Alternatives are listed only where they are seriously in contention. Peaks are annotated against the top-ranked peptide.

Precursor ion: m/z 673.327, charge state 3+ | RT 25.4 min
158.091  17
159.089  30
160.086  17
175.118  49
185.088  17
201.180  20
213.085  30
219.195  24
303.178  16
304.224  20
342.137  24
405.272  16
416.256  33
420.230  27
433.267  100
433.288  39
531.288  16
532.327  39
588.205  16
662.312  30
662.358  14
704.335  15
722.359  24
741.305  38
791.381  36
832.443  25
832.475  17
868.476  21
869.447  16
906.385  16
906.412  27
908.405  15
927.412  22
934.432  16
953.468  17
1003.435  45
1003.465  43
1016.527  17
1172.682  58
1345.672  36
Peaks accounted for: 158.091 (y1-NH3), 175.118 (y1), 303.178 (y2), 405.272 (a1), 416.256 (y3), 433.267 (b1), 531.288 (y4), 791.381 (y6), 906.412 (y7), 1003.465 (y8)
Leading candidate: (+304.21)-QVQNGPSPDEMDIQR
Reliability: 99%
Mods: an iTRAQ 8-plex tag on the N-terminus
Intensity explained: 32%
Protein: Ena/VASP-like protein (EVL, A0ABI7ZIZ3)
Residues: 126-140

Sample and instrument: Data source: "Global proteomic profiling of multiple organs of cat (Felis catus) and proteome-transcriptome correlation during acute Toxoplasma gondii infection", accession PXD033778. Sample: Felis catus. Proteins were subjected to digestion with trypsin. Instrument = TripleTOF 5600.